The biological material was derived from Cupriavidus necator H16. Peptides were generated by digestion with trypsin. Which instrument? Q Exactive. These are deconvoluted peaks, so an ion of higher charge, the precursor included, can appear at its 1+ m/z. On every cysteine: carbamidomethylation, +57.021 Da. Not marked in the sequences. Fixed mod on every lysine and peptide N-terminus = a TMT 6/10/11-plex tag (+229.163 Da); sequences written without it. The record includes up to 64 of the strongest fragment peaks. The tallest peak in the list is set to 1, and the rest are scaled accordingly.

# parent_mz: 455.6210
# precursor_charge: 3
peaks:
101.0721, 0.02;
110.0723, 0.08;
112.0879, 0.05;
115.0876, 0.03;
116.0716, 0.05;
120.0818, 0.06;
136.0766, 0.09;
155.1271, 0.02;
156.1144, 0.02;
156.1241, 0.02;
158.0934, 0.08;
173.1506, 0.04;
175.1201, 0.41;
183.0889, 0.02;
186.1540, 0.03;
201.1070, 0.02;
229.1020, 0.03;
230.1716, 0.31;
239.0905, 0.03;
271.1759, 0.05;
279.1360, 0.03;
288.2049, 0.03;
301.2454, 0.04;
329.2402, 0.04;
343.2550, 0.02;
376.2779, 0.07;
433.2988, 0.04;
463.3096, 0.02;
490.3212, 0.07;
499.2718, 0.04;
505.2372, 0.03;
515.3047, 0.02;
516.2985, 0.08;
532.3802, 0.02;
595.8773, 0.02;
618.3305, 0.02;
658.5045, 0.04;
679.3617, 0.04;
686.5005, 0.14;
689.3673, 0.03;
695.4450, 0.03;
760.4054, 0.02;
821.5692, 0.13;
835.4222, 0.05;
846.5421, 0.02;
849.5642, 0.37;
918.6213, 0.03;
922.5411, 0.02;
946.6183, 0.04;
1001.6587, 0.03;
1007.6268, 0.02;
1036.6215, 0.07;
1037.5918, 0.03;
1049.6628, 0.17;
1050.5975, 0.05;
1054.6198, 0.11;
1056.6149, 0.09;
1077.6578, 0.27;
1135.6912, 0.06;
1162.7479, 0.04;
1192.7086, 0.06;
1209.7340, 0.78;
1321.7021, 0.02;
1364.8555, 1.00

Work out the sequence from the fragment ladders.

Given a precursor m/z of 455.6210 and a charge of 3+, the neutral mass equals 1363.841 Da.

y ions read from the C-terminal end; the starting point is water plus a proton (19.018):
y1 175.1201: +156.1023 = R
y2 288.2049: +113.0848 = L/I
y4 516.2985: +228.0936 = a gap consistent with D + L/I, or E + V, or M + P, or N + N
y5 679.3617: +163.0632 = Y
y6 1036.6215: +357.2598 = K(+229.16)
Difference between MH+ and the last y ion: 328.23 = V with the terminal +229.16

b series from the N-terminal end, starting value H+ (1.007):
b1 329.2402: +328.2329 = V with the terminal +229.16
b2 686.5005: +357.2603 = K(+229.16)
b3 849.5642: +163.0637 = Y
b4 946.6183: +97.0541 = P
b5 1077.6578: +131.0395 = M
MH+ - H2O - last b ion: 269.18 = a gap consistent with L/I + R

Match: VKYPMIR, calculated mass 1363.842 Da. The steps do not tell L from I, so the letters chosen there are not shown by the ladders.

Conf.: 99%
Fragment annotation: y1 at 175.12; y2 at 288.20; y4 at 516.30; y5 at 679.36; y6 at 1036.62; b1 at 329.24; b2 at 686.50; b3 at 849.56; b4 at 946.62; b5 at 1077.66; b6++ at 595.88; y1-NH3 at 158.09; y2-NH3 at 271.18; y4-NH3 at 499.27; a1 at 301.25; a2 at 658.50; a3 at 821.57; a4 at 918.62; a5 at 1049.66; precursor at 1364.86; immonium R-NH3 at 112.09; immonium Y at 136.08; intact tag at 230.17